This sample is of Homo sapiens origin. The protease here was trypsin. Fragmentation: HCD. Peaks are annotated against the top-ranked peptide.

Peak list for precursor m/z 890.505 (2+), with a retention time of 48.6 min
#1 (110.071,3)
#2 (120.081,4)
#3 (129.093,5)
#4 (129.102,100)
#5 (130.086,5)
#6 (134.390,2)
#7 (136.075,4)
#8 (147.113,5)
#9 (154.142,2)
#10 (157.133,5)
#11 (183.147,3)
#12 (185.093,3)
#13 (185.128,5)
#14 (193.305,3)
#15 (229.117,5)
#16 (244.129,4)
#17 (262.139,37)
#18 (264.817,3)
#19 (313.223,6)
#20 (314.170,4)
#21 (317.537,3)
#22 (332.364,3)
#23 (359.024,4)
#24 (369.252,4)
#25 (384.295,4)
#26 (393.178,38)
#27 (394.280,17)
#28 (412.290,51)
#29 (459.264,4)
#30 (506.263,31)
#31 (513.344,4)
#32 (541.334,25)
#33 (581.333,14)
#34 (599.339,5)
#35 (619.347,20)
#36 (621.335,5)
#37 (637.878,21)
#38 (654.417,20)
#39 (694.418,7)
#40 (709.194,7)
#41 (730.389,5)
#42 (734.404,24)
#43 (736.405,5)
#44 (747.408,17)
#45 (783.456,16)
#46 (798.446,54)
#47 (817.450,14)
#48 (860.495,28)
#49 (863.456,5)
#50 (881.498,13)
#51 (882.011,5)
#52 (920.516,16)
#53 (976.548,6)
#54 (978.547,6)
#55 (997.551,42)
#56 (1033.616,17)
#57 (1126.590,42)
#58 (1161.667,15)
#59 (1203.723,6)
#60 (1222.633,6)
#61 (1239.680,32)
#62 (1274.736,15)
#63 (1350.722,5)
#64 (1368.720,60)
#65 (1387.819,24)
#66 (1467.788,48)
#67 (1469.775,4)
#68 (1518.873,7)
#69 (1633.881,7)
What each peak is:
mz,ion
147.113,y1
262.139,y2
393.178,y3
506.263,y4
619.347,y5
747.408,y6
860.495,y7
997.551,y8
1126.590,y9
1239.680,y10
1368.720,y11
1467.788,y12
734.404,y12^2
798.446,y13^2
185.128,b2
313.223,b3
412.290,b4
541.334,b5
654.417,b6
783.456,b7
920.516,b8
1033.616,b9
1161.667,b10
581.333,b10^2
1274.736,b11
637.878,b11^2
1387.819,b12
694.418,b12^2
1518.873,b13
1633.881,b14
817.450,b14^2
129.102,y1-H2O
130.086,y1-NH3
244.129,y2-H2O
730.389,y6-NH3
1222.633,y10-NH3
1350.722,y11-H2O
394.280,b4-H2O
157.133,a2
384.295,a4
881.498,precursor-H2O^2
229.117,int. VE
110.071,Imm-H
Suggested sequence: ALKVEIEHLQLLMDK
Conf.: 0.99
Lower-ranked matches: none found
PTMs: none; Elemental formula: C80H138N20O23S; Intensity explained: 90%; Observed mass: 1778.995 Da